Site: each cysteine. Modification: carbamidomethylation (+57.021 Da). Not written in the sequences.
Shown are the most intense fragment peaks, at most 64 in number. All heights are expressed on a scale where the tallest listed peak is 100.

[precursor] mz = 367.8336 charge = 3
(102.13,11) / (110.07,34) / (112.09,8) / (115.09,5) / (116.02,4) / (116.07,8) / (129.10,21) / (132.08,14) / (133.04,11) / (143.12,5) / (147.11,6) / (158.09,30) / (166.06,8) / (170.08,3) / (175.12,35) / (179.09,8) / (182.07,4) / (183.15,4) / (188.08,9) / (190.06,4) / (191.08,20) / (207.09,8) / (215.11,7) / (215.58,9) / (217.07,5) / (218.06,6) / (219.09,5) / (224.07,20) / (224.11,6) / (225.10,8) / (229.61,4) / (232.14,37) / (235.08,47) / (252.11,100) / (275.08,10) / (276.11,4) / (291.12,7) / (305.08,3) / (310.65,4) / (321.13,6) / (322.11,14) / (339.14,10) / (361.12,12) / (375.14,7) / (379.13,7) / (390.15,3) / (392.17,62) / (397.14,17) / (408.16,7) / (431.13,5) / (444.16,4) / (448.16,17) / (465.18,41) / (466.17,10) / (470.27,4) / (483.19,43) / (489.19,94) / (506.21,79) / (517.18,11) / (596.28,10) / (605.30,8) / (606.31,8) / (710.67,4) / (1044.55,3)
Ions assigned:
y1 175.12
y2 232.14
y3 392.17
y4 506.21
b2 252.11
b3 339.14
b3 2+ 170.08
b5 483.19
b6 596.28
y1-NH3 158.09
y2-NH3 215.11
y3-NH3 375.14
y3-NH3 2+ 188.08
y4-NH3 489.19
b2-NH3 235.08
b3-H2O 321.13
b3-NH3 322.11
b4-H2O 408.16
b5-H2O 465.18
a2 224.11
int. HS-H2O 207.09
int. CG 218.06
int. HS 225.10
int. NC 275.08
immonium H 110.07
immonium R-NH3 112.09
immonium C(cam) 133.04
Best candidate: NHSSGLNCGR, probability 99%
Chemical formula: C41H68N18O16S
Theoretical neutral mass: 1100.4781 Da
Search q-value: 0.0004
Precursor neutral mass: 1100.479 Da

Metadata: The sample material stems from Saccharomycopsis capsularis. Sample details: strain: CBS5638; material: cells; time: 3 days (vegetative growth); medium: YPD agar. Digestion enzyme: trypsin. The mass spectrometer used for acquisition was Q Exactive. Multiply charged fragments may be listed at their singly charged m/z, since the data were charge-deconvoluted.